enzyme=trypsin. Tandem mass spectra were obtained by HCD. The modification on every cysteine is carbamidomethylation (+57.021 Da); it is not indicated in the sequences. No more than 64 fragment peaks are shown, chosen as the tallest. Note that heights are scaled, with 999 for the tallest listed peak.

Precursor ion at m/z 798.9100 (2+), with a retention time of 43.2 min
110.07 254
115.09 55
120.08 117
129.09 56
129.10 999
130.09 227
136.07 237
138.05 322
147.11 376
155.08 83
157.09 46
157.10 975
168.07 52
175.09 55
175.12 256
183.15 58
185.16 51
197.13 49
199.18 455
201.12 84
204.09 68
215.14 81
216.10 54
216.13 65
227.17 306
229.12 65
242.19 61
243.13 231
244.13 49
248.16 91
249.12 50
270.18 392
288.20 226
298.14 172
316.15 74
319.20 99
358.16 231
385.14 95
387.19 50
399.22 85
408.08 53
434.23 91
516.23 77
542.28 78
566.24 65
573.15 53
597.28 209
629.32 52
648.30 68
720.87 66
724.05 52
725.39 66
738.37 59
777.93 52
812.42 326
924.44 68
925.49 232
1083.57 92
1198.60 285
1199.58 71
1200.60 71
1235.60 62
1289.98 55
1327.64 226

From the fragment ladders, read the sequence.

Precursor m/z = 798.9100, charge = 2+, neutral mass = 1595.805 Da.

y-ion ladder, read starting at the C-terminus, from H2O plus a proton (19.018):
y1 147.11: +128.09 = K
y2 248.16: +101.05 = T
y3 319.20: +71.04 = A
y4 434.23: +115.03 = D
y5 597.28: +163.05 = Y
y6 725.39: +128.11 = K
y7 812.42: +87.03 = S
y8 925.49: +113.07 = L/I
y10 1083.57: +158.08 = a gap (could be A + S, or G + T, in either order)
y11 1198.60: +115.03 = D
y12 1327.64: +129.04 = E
MH+ - last y ion: 269.17 = a gap (could be L/I + R, in either order)

Beginning at a proton (1.007), read the b ions from the N-terminus:
b? 157.10: +156.09 = a gap (could be R, or G + V, in either order)
b? 270.18: +113.08 = L/I
b? 399.22: +129.04 = E

Partial sequence: [156.09 Da]LED[158.08 Da]LSKYDATK. L is written for L/I.

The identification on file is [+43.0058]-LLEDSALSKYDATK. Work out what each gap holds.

156.09: [+43.0058]-L, 156.090 by calculation
158.08: SA, 158.069 by calculation
Calculated mass 1595.804 Da; observed 1595.805 Da.

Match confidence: very high
Explained peaks:
* 129.10 = a1
* 130.09 = y1-NH3
* 136.07 = immonium Y
* 147.11 = y1
* 157.10 = b1
* 201.12 = internal-LS
* 215.14 = internal-LE-CO
* 216.13 = internal-SK
* 242.19 = a2
* 243.13 = internal-LE
* 248.16 = y2
* 270.18 = b2
* 319.20 = y3
* 358.16 = internal-LED
* 387.19 = internal-DSAL
* 399.22 = b3
* 434.23 = y4
* 542.28 = y10²⁺
* 597.28 = y5
* 720.87 = y13²⁺
* 725.39 = y6
* 812.42 = y7
* 925.49 = y8
* 1083.57 = y10
* 1198.60 = y11
* 1327.64 = y12